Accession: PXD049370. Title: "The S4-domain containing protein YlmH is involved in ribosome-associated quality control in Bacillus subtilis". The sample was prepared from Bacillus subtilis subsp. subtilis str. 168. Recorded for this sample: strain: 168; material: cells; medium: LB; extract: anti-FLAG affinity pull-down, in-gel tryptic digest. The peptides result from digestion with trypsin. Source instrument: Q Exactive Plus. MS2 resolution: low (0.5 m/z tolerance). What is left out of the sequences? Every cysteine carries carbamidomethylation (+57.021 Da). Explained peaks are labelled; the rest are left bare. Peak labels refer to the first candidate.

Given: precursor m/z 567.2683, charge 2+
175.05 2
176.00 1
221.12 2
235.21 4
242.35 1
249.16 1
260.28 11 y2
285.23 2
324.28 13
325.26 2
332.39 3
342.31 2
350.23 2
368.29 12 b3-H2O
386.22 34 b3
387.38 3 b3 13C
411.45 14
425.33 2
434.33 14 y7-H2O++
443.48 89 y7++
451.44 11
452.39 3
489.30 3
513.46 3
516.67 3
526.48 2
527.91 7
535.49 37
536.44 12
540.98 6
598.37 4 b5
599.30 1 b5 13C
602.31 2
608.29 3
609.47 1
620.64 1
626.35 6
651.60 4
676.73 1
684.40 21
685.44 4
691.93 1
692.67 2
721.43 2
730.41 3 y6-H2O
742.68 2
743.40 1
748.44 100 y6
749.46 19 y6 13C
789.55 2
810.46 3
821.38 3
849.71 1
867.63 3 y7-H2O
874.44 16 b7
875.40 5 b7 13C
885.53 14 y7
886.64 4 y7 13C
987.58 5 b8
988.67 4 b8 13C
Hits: {"TFHPDM[Oxidation]EIK": "confident"}
Calculated monoisotopic mass: 1132.5223 Da
Error: -0.2 ppm
Share of listed intensity explained: 63%
Protein: Large ribosomal subunit protein uL6 (rplF, P46898)
Organism: Bacillus subtilis
Order not fixed by the main ion series: T1-F2, P4-D5, M6-E7